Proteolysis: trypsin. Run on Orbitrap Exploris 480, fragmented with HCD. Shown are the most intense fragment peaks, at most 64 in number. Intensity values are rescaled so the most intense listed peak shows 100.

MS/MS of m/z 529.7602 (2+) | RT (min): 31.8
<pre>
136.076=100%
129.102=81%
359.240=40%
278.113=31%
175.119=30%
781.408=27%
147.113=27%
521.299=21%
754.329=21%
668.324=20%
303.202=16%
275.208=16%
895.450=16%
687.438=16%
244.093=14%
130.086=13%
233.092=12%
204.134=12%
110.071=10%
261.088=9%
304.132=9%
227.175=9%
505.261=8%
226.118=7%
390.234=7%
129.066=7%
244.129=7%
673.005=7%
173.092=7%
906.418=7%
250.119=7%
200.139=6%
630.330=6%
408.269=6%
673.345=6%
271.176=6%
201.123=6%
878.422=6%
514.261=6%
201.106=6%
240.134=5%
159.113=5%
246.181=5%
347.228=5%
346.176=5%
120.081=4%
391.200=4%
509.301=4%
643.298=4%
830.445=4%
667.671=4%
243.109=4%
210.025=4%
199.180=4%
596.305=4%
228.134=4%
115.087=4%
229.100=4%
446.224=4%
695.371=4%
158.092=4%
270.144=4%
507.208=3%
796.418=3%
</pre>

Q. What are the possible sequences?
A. YNLYDDKK
P(correct): 99%

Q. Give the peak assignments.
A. y1 (147.11), y2 (275.21), y3 (390.23), y4 (505.26), y5 (668.32), y6 (781.41), y7 (895.45), b2 (278.11), b3 (391.20), y1-H2O (129.10), y1-NH3 (130.09), y4-H2O^2 (244.13), y7-NH3 (878.42), b2-NH3 (261.09), a2 (250.12), int(LYDD) (507.21), immonium Y (136.08)

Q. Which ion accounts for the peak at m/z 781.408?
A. What appears at m/z 781.408 is y6, namely the last 6 residues (LYDDKK), charge 1+.